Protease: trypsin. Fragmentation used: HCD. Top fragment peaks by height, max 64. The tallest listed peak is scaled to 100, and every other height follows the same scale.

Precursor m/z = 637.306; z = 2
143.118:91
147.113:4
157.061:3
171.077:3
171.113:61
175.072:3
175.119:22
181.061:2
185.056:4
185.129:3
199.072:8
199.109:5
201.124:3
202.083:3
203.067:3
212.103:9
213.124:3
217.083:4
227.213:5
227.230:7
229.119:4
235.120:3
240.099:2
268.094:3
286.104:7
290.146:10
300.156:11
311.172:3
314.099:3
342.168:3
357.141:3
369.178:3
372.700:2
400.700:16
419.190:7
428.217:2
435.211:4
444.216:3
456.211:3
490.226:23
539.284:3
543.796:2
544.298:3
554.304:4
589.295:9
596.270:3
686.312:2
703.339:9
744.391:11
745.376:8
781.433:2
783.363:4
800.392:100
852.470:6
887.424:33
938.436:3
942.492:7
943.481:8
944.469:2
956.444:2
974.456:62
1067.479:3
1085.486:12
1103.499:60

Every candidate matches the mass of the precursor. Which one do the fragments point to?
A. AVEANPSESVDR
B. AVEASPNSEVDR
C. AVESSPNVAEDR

Option C. Matched b and y fragment ions: 6 for A, 6 for B and 14 for C.

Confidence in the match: confident
Fragment assignments:
175.119  y1
290.146  y2
419.190  y3
490.226  y4
589.295  y5
703.339  y6
800.392  y7
400.700  y7^2
887.424  y8
444.216  y8^2
974.456  y9
1103.499  y10
171.113  b2
300.156  b3
686.312  y6-NH3
783.363  y7-NH3
435.211  y8-H2O^2
956.444  y9-H2O
1085.486  y10-H2O
369.178  b4-H2O
456.211  b5-H2O
143.118  a2
157.061  SS-H2O internal
175.072  SS internal
199.072  ES-H2O internal
201.124  VE-CO internal
212.103  PN internal
217.083  ES internal
229.119  VE internal
311.172  PNV internal